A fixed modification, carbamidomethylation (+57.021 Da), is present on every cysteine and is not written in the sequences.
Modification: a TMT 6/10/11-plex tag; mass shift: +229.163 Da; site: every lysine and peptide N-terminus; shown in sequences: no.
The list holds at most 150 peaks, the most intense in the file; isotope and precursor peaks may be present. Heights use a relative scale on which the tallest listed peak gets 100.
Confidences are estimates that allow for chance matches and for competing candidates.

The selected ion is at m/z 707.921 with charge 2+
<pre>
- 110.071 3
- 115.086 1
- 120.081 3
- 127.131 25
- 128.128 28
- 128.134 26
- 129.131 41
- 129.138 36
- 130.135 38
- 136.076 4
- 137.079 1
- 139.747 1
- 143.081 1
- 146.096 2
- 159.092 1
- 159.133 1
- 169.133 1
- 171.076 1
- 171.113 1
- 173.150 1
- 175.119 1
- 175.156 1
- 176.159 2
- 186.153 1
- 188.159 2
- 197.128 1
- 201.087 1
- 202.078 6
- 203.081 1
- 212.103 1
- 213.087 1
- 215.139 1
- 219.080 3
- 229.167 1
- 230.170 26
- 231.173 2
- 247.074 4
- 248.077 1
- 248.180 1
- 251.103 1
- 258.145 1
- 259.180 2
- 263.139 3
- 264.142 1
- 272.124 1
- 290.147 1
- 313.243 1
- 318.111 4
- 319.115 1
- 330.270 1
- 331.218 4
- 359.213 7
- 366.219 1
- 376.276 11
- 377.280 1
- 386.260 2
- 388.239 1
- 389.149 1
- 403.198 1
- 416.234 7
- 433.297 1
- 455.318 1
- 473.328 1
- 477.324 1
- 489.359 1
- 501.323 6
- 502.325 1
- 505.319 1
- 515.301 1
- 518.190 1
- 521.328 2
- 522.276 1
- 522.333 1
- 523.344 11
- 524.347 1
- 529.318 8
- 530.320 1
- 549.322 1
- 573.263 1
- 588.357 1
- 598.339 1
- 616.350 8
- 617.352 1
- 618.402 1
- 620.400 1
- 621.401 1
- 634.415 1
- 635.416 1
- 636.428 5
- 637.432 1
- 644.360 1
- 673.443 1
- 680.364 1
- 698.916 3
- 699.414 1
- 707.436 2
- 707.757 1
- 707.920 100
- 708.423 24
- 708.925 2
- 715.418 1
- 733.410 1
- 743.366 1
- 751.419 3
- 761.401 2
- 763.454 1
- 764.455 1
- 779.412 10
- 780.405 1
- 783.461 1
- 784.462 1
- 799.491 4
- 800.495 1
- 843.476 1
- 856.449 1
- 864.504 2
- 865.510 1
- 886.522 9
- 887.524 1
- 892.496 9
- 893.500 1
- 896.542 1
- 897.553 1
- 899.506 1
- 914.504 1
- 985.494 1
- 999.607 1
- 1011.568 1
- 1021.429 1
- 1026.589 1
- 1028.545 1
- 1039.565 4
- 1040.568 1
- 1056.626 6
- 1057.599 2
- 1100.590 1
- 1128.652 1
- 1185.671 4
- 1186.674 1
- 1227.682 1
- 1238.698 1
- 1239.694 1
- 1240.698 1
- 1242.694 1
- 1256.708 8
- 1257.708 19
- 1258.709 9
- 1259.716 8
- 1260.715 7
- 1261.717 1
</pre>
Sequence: EGISYIFK
Certainty: 99%
PTMs: only the fixed ones | Formula: C62[13C]8H109N11[15N]2O17 | Bond coverage: 7 of 7 | Neutral mass: 1413.827 Da | Order not fixed by the main ion series: none
Fragment annotation: imm. F (120.081); reporter (127.131); reporter (128.128); reporter (128.134); reporter (129.131); reporter (129.138); reporter (130.135); imm. Y (136.076); imm. Y iso1 (137.079); int GI (171.113); whole tag (230.170); whole tag iso1 (231.173); int SY (251.103); int GIS (258.145); a1 (331.218); b1 (359.213); y1 (376.276); y1 iso1 (377.280); a2 (388.239); b2 (416.234); a3 (501.323); a3 iso1 (502.325); y2 (523.344); y2 iso1 (524.347); b3 (529.318); b3 iso1 (530.320); a4 (588.357); b4-H2O (598.339); b4 (616.350); b4 iso1 (617.352); y3 (636.428); y3 iso1 (637.432); precursor-H2O++ (698.916); precursor-H2O++ iso1 (699.414); precursor++ (707.920); precursor++ iso1 (708.423); precursor++ iso2 (708.925); a5 (751.419); b5-H2O (761.401); b5 (779.412); y4 (799.491); y4 iso1 (800.495); a6 (864.504); a6 iso1 (865.510); y5 (886.522); y5 iso1 (887.524); b6 (892.496); b6 iso1 (893.500); y6 (999.607); a7 (1011.568); b7 (1039.565); b7 iso1 (1040.568); y7 (1056.626)

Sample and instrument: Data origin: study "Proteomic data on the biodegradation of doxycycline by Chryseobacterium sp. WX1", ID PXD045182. The sample under study is from Chryseobacterium sp. P567. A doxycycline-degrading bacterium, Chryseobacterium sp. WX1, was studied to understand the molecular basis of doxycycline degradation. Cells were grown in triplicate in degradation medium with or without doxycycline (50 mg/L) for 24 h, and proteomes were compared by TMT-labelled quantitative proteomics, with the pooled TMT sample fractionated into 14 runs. Sample details: strain: WX1; material: cells; time: 24 h; medium: doxycycline degradation medium. Digestion of the proteins employed trypsin. Which instrument and fragmentation? Orbitrap Exploris 480 and HCD.